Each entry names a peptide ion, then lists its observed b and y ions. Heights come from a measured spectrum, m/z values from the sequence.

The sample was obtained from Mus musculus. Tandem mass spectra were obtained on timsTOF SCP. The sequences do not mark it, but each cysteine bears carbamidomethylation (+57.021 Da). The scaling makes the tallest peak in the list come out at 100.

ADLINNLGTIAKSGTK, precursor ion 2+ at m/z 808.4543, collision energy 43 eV
300.1554 47 b3
305.1819 53 y3
392.2140 100 y4
413.2395 57 b4
520.3090 81 y5
527.2824 77 b5
591.3461 28 y6
641.3253 68 b6
704.4301 48 y7
754.4094 58 b7
805.4778 34 y8
862.4993 51 y9
975.5833 34 y10
1089.6262 35 y11
1203.6692 41 y12

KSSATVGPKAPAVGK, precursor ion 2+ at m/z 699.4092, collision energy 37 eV
303.2027 27 y3
374.2034 30 b4
374.2398 35 y4
471.2926 83 y5
475.2511 31 b5
542.3297 43 y6
574.3195 100 b6
631.3409 51 b7
728.3937 37 b8
767.4774 53 y8
824.4988 50 y9
856.4887 23 b9
923.5673 21 y10
927.5258 27 b10
1024.5786 27 b11
1024.6150 35 y11
1095.6157 37 b12
1095.6521 54 y12
1182.6841 21 y13
1194.6841 36 b13
1251.7056 15 b14
1269.7162 18 y14

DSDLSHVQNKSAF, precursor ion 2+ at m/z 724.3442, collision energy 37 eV
237.1234 17 y2
318.0932 87 b3
324.1554 39 y3
431.1772 37 b4
452.2504 42 y4
518.2093 38 b5
566.2933 19 y5
655.2682 100 b6
694.3519 15 y6
754.3366 86 b7
793.4203 42 y7
882.3952 68 b8
930.4792 42 y8
996.4381 68 b9
1017.5112 31 y9
1124.5331 36 b10